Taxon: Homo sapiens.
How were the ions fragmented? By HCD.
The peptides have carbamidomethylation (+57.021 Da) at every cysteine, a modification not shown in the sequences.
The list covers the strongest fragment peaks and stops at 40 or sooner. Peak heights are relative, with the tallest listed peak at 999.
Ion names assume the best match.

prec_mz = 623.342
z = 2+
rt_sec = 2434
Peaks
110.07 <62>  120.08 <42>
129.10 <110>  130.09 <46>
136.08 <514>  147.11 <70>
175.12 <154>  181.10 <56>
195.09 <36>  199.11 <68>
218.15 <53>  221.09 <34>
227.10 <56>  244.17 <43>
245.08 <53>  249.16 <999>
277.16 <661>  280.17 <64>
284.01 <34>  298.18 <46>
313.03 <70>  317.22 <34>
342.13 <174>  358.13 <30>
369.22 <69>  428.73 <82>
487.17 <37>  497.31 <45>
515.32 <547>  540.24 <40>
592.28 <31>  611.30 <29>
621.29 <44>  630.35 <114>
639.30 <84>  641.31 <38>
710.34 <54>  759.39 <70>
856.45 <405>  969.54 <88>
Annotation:
m/z 147.11: y1
m/z 218.15: y2
m/z 317.22: y3
m/z 515.32: y5
m/z 630.35: y6
m/z 759.39: y7
m/z 856.45: y8
m/z 428.73: y8(2+)
m/z 969.54: y9
m/z 277.16: b2
m/z 129.10: y1-H2O
m/z 130.09: y1-NH3
m/z 497.31: y5-H2O
m/z 249.16: a2
m/z 181.10: internal PT-H2O
m/z 199.11: internal PT
m/z 227.10: internal PQ(+0.98)
m/z 245.08: internal Q(+0.98)D
m/z 280.17: internal PTV-H2O
m/z 298.18: internal PTV
m/z 342.13: internal PQ(+0.98)D
m/z 369.22: internal PTVA
m/z 639.30: internal PQ(+0.98)DPTV
m/z 136.08: immonium Y
Plausible peptides:
1. LYLPQ(+0.98)DPTVAK: 99%
PTMs: deamidation on Q5; Chemical formula: C58H92N12O18; Share of listed intensity explained: 85%; Bond coverage: 8 of 10; From protein: Serine/threonine-protein kinase PAK 6 (PAK6, Q9NQU5); Species: Homo sapiens